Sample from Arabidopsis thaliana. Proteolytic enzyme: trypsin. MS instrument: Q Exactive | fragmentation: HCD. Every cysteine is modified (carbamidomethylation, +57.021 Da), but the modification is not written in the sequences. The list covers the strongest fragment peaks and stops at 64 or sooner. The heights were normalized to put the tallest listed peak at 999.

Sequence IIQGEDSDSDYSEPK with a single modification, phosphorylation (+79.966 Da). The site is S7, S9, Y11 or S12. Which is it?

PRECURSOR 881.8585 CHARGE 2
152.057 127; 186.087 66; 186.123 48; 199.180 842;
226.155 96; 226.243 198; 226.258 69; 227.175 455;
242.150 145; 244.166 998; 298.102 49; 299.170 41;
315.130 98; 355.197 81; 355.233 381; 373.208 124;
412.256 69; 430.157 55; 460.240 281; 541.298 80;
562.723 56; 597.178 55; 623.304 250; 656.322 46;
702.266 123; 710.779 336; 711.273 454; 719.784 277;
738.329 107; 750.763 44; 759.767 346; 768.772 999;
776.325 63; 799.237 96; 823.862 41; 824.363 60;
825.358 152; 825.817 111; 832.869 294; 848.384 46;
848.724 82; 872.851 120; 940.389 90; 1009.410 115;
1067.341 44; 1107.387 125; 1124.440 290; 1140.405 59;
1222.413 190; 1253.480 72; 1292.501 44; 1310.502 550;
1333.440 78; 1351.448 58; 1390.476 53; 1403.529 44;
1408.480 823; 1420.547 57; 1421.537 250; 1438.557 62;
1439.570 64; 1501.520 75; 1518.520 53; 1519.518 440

The modification resides on S7; written in full, IIQGEDS(+79.97)DSDYSEPK. Checked against y7 at 825.358 and y8 at 940.389: S7 fits, no fit for S9. The ions y5 at 623.304, y6 at 738.329 and y7 at 825.358 fit S7 and not Y11. S7 fits y4 at 460.240, y5 at 623.304 and y7 at 825.358; the alternative, S12, fails to.

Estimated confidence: confident, 99%
Interpreted peaks: 244.166 (y2); 373.208 (y3); 460.240 (y4); 623.304 (y5); 738.329 (y6); 825.358 (y7); 940.389 (y8); 1107.387 (y9); 1222.413 (y10); 1351.448 (y11); 1408.480 (y12); 768.772 (y13 2+); 227.175 (b2); 355.233 (b3); 412.256 (b4); 541.298 (b5); 656.322 (b6); 1140.405 (b10); 226.155 (y2-H2O); 355.197 (y3-H2O); 1009.410 (y9-H3PO4); 1124.440 (y10-H3PO4); 562.723 (y10-H3PO4 2+); 1253.480 (y11-H3PO4); 1333.440 (y11-H2O); 1310.502 (y12-H3PO4); 1390.476 (y12-H2O); 1438.557 (y13-H3PO4); 1518.520 (y13-H2O); 719.784 (y13-H3PO4 2+); 759.767 (y13-H2O 2+); 776.325 (y14-H3PO4 2+); 199.180 (a2); 832.869 (parent-H3PO4 2+); 872.851 (parent-H2O 2+); 186.087 (int QG); 242.150 (int IQ); 299.170 (int IQG); 315.130 (int QGE); 430.157 (int QGED); 1439.570 (y13-H3PO4 isotope)